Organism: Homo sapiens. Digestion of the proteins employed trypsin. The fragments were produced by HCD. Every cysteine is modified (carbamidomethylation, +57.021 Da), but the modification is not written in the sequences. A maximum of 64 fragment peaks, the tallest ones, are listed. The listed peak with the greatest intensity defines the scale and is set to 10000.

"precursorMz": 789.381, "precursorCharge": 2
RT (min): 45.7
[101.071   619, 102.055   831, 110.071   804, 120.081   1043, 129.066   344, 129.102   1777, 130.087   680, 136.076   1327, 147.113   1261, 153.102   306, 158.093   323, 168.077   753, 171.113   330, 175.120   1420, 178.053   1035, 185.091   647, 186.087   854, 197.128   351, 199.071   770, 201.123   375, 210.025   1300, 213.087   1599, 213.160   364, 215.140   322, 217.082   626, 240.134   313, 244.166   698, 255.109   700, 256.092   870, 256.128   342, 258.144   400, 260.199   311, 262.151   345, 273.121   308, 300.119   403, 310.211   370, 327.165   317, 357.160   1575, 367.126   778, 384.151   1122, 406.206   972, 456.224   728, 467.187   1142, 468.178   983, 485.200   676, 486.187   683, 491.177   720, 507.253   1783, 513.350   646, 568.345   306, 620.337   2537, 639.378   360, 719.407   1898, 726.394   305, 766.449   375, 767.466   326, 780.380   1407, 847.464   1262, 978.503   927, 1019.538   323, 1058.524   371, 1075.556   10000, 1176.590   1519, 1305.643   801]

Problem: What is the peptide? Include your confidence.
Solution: QGSETPMQVLTGSSR (confident, 99%)

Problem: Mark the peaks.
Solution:
m/z 175.120: y1 +R
m/z 262.151: y2 +S
m/z 406.206: y4 +GS
m/z 507.253: y5 +T
m/z 620.337: y6 +L
m/z 719.407: y7 +V
m/z 847.464: y8 +Q
m/z 978.503: y9 +M
m/z 1075.556: y10 +P
m/z 1305.643: y12 +ET
m/z 186.087: b2 +QG
m/z 273.121: b3 +S
m/z 1058.524: y10-NH3
m/z 168.077: b2-H2O
m/z 255.109: b3-H2O
m/z 256.092: b3-NH3
m/z 384.151: b4-H2O
m/z 485.200: b5-H2O
m/z 486.187: b5-NH3
m/z 101.071: a1
m/z 158.093: a2
m/z 780.380: precursor-H2O 2+
m/z 197.128: internal LT-H2O
m/z 199.071: internal SE-H2O
m/z 213.160: internal VL
m/z 215.140: internal LT
m/z 217.082: internal SE
m/z 357.160: internal PMQ
m/z 456.224: internal PMQV
m/z 102.055: imm E

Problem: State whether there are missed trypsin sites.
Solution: Count: 0.

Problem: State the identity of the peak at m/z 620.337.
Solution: At m/z 620.337 the ion is y6, which denotes the last 6 residues (LTGSSR), charge 1+.